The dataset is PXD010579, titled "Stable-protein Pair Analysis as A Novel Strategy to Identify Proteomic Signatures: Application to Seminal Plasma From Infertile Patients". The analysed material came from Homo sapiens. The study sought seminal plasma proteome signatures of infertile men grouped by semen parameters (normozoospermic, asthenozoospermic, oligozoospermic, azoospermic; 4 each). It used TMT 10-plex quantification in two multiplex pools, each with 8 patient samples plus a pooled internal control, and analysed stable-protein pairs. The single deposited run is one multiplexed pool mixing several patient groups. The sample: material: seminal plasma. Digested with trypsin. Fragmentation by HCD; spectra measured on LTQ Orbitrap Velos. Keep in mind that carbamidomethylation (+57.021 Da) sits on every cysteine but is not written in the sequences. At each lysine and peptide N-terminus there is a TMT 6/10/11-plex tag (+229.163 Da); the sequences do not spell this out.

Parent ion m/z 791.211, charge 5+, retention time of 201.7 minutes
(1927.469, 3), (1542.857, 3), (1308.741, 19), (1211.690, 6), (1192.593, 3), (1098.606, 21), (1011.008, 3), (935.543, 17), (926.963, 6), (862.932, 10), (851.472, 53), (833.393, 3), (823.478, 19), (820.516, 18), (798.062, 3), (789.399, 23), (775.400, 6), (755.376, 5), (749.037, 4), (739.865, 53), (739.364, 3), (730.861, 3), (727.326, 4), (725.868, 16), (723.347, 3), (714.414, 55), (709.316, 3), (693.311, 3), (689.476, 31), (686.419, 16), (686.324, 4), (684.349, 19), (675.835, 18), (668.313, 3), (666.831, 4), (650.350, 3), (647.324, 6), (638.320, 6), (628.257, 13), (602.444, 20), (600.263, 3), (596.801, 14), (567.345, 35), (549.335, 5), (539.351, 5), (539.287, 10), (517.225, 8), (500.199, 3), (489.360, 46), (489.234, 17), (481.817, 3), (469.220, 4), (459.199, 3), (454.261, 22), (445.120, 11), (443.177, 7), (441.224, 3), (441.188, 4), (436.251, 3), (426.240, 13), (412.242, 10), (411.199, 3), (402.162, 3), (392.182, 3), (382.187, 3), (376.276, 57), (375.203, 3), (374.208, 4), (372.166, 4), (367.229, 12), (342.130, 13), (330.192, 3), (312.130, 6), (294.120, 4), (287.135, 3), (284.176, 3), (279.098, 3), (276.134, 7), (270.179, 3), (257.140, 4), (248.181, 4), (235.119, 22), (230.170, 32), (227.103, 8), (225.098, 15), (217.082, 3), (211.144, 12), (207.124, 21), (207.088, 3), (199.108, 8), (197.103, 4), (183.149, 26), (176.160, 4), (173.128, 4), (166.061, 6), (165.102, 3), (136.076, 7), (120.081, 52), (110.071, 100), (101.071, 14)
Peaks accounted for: y1 +K at 376.276 | y2 +L at 489.360 | y3 +L at 602.444 | y4 +S at 689.476 | y5 +M at 820.516 | y6 +D at 935.543 | y7 +Y at 1098.606 | y8 +L at 1211.690 | y9 +P at 1308.741 | y11 +PH at 1542.857 | b1 +H at 367.229 | b2 +S at 454.261 | b3 +L at 567.345 | b3++ at 284.176 | b4 +F at 714.414 | b5 +H at 851.472 | b5++ at 426.240 | b7++ +PE at 539.287 | b8 +D at 1192.593 | b8++ at 596.801 | b9++ +T at 647.324 | b10++ +G at 675.835 | b11++ +Q at 739.865 | b12++ +V at 789.399 | b13++ +F at 862.932 | b14++ +Q at 926.963 | b2-H2O at 436.251 | b3-H2O at 549.335 | b9-H2O++ at 638.320 | b10-H2O++ at 666.831 | b11-H2O++ at 730.861 | b16-H2O++ at 1011.008 | a3 at 539.351 | a4 at 686.419 | a5 at 823.478 | internal PL-CO at 183.149 | internal SH-CO at 197.103 | internal PE-CO at 199.108 | internal SH-H2O at 207.088 | internal HP-CO at 207.124 | internal PL at 211.144 | internal DT at 217.082 | internal SH at 225.098 | internal PE at 227.103 | internal HP at 235.119 | internal FQ at 276.134 | internal YD at 279.098 | internal TGQ at 287.135 | internal SHS-H2O at 294.120 | internal SHS at 312.130 | internal PED at 342.130 | internal HSF at 372.166 | internal PLY at 374.208 | internal QVF at 375.203 | internal FHP at 382.187 | internal LYD at 392.182 | internal DTGQ at 402.162 | internal VSHS at 411.199 | internal PEDT at 443.177 | internal SHSF at 459.199 | internal HSFP at 469.220 | internal PLYD at 489.234 | internal PEDTG at 500.199 | internal PEDTGQ at 628.257 | internal PHPLYD at 723.347 | immonium Q at 101.071 | immonium H at 110.071 | immonium F at 120.081 | immonium Y at 136.076 | whole tag at 230.170
Top candidate: HSLFHPEDTGQVFQVSHSFPHPLYDMSLLK
Confidence in the match: high, 99%
Modified residues: only the fixed ones
Elemental formula: C177[13C]8H273N43[15N]2O49S
Matched intensity: 87%
From protein: Prostate-specific antigen (KLK3, P07288)
Species: Homo sapiens